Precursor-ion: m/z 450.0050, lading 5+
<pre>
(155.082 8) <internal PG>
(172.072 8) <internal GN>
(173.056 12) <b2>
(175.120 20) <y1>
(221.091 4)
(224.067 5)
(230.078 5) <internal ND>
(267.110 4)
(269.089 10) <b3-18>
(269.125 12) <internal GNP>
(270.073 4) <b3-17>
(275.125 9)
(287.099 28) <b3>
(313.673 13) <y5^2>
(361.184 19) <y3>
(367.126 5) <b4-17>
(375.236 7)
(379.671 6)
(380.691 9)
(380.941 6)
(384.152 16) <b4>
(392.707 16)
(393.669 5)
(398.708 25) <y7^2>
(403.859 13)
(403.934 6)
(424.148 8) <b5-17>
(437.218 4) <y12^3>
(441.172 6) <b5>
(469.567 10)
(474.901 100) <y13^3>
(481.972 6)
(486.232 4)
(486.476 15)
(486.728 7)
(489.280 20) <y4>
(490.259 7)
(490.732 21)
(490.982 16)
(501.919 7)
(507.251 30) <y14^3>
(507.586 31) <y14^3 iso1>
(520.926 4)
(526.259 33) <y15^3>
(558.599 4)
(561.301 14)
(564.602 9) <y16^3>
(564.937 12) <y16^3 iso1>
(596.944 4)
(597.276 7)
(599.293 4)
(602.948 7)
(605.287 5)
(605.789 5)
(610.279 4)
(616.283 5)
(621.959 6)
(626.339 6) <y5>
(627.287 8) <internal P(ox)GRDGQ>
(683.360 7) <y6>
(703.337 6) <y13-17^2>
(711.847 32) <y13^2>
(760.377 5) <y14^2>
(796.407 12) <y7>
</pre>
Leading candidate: DGNPGNDGPP(ox)GRDGQP(ox)GHKGER
Est. probability: 80%
Observed mass: 2244.989 Da

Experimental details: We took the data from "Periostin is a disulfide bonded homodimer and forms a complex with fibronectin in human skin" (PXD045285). The specimen is from Homo sapiens. Sample details: material: skin; fraction: upper gel band. The proteins underwent trypsin digestion. Instrument used: Orbitrap Eclipse. Fragmentation used: HCD.